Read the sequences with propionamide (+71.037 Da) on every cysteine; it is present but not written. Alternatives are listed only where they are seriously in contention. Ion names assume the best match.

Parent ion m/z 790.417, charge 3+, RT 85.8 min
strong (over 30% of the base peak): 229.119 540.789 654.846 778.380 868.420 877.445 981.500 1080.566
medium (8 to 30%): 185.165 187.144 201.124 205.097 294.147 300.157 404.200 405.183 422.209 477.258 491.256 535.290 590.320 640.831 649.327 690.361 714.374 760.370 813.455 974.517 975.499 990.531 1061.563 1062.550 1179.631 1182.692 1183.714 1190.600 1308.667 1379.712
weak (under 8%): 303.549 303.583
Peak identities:
m/z 294.15: y2 +M[Oxidation]K
m/z 422.21: y3 +Q
m/z 535.29: y4 +L
m/z 649.33: y5 +N
m/z 778.38: y6 +E
m/z 877.45: y7 +V
m/z 990.53: y8 +I
m/z 1061.56: y9 +A
m/z 1190.60: y10 +E
m/z 868.42: b9
m/z 981.50: b10 +L
m/z 491.26: b10++
m/z 1080.57: b11 +V
m/z 540.79: b11++
m/z 1179.63: b12 +V
m/z 590.32: b12++
m/z 1308.67: b13 +E
m/z 654.85: b13++
m/z 1379.71: b14 +A
m/z 690.36: b14++
m/z 974.52: b19++
m/z 405.18: y3-NH3
m/z 714.37: y6-CH4SO
m/z 760.37: y6-H2O
m/z 1062.55: b11-H2O
m/z 201.12: int(DL-CO)
m/z 229.12: int(DL)
m/z 300.16: int(VEA)
Ranking:
1. AASVVHSTDLVVEAIVENLQM[Oxidation]K [0.99]
Monoisotopic mass: 2368.2308 Da | Explained intensity: 84% | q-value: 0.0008 | Source protein: Hydroxyacyl-coenzyme A dehydrogenase, mitochondrial (HADH, F1N338) | Protein positions: 106-127 | Observed mass: 2368.229 Da | Specificity: one end was not made by the enzyme | Residues whose order the peaks leave open: A1-D9, M21-K22

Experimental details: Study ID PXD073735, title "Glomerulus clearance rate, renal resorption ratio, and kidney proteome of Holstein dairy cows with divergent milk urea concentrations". The sample analysed here came from Bos taurus. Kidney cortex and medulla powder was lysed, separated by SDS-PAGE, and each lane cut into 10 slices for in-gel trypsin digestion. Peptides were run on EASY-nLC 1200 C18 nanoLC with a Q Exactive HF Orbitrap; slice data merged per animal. The sample: strain: German Holstein; material: kidney cortex and medulla; medium: total mixed ration, 15% crude protein. The peptides come from proteins digested with trypsin. Instrument = Q Exactive HF.